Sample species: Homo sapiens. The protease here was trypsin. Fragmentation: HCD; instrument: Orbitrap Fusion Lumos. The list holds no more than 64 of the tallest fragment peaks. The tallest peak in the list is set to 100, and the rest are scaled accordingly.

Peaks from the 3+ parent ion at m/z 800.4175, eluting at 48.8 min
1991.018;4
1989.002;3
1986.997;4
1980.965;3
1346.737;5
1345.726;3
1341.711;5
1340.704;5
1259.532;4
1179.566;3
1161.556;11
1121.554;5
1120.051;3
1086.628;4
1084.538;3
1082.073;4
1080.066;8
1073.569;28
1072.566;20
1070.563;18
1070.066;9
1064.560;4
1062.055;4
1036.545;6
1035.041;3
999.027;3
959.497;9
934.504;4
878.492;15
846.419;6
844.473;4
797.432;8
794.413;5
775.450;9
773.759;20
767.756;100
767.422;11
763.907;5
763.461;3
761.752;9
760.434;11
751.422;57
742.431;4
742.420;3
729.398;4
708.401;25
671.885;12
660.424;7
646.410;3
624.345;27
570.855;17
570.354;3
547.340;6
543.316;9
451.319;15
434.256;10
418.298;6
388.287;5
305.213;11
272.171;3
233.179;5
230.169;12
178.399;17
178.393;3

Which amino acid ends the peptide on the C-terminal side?
K, that is, lysine.

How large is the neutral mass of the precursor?
Neutral mass: 2398.231 Da; formula: (m/z − 1.00728) × 3.

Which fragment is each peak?
451.319 (y1); 708.401 (y3); 570.855 (y4(2+)); 671.885 (y6(2+)); 729.398 (y7(2+)); 434.256 (b1); 547.340 (b2); 660.424 (b3); 775.450 (b4); 1259.532 (b8); 846.419 (b9(2+)); 763.907 (y8-98(2+)); 934.504 (y11-98(2+)); 844.473 (b5-98); 959.497 (b6-98); 1161.556 (b8-98); 797.432 (b9-98(2+)); 767.756 (parent-98(3+)); 794.413 (parent-18(3+)); 305.213 (intact tag)

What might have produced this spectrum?
(+304.21)-ELLDS(+79.97)DSDK(+304.21)PC(+57.02)K(+304.21)
Confidence in the match: 0.99

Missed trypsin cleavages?
Zero missed sites.

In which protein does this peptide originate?
Nucleosome-remodeling factor subunit BPTF (BPTF, Q12830), residues 1127 to 1138.

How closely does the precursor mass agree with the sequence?
The theoretical value, m/z 800.4164, yields a relative error of +1.4 ppm.

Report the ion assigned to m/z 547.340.
m/z 547.340 is b2: the first 2 residues (EL), charge 1+.